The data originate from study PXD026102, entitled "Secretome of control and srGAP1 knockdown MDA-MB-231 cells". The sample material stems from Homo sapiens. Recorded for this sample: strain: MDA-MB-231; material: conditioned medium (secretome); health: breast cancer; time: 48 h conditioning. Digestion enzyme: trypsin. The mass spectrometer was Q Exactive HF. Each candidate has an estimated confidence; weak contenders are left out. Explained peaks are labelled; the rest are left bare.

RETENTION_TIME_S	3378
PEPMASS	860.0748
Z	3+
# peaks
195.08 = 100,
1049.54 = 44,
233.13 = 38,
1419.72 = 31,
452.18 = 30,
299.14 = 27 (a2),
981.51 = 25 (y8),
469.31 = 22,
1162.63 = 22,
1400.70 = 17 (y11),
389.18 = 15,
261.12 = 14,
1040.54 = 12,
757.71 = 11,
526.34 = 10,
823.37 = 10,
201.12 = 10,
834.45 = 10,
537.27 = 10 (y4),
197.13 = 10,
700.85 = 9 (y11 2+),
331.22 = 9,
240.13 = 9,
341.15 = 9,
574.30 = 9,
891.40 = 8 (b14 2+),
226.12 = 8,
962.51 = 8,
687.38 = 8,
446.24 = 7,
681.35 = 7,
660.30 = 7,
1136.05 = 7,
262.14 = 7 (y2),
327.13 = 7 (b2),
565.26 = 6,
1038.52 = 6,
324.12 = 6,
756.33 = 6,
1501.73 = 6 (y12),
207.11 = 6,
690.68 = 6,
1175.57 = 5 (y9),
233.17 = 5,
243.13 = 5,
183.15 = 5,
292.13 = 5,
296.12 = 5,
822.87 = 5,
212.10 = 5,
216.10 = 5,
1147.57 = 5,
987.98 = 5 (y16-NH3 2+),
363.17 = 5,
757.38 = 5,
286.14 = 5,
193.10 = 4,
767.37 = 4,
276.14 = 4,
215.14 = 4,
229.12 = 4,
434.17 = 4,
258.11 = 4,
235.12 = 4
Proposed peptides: {"YYPYQSFQTPQH[+57.0215]PSFLFQDK": 0.40}